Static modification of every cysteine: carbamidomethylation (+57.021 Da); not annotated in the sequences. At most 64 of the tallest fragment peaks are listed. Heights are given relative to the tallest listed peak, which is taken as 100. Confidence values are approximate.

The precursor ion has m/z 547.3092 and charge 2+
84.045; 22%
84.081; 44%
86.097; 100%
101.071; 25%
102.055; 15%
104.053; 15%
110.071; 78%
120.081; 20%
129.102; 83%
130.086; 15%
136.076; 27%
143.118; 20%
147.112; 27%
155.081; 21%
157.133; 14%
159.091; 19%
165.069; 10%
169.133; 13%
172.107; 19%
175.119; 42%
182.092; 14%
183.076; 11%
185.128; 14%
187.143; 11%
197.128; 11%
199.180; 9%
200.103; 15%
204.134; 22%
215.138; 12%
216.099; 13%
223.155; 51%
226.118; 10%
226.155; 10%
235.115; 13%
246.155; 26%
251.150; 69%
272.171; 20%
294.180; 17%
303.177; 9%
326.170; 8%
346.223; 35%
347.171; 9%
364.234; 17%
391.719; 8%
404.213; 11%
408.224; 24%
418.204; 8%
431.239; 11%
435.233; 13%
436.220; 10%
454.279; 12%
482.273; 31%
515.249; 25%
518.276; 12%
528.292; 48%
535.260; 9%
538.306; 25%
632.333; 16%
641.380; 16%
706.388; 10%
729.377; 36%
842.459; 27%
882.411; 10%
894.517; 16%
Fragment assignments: [(147.112, "y1 +K"), (294.180, "y2 +F"), (431.239, "y3 +H"), (528.292, "y4 +P"), (641.380, "y5 +L"), (894.517, "y8 +GPV"), (200.103, "b2 +QA"), (129.102, "y1-18"), (130.086, "y1-17"), (182.092, "b2-18"), (183.076, "b2-17"), (435.233, "b5-18"), (436.220, "b5-17"), (391.719, "b8-18^2"), (101.071, "a1"), (172.107, "a2"), (538.306, "precursor-18^2"), (226.118, "internal AGP"), (84.045, "imm. Q-17"), (84.081, "imm. K-17"), (86.097, "imm. L/I"), (110.071, "imm. H"), (120.081, "imm. F")]
Interpretation: QAGPVLPHFK
Assignment confidence: 0.99
Alternatives: -
PTMs: none
Calculated mass: 1092.6080 Da
Precursor error: -3.8 ppm
Bonds covered: 6 of 9
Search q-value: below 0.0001
Residues the ladder does not order: Q1-A2, G3-V5

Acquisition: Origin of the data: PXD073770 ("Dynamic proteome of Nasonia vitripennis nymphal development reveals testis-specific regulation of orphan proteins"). Species sampled: Nasonia vitripennis. Enzyme used for proteolysis: trypsin. MS instrument: Q Exactive HF.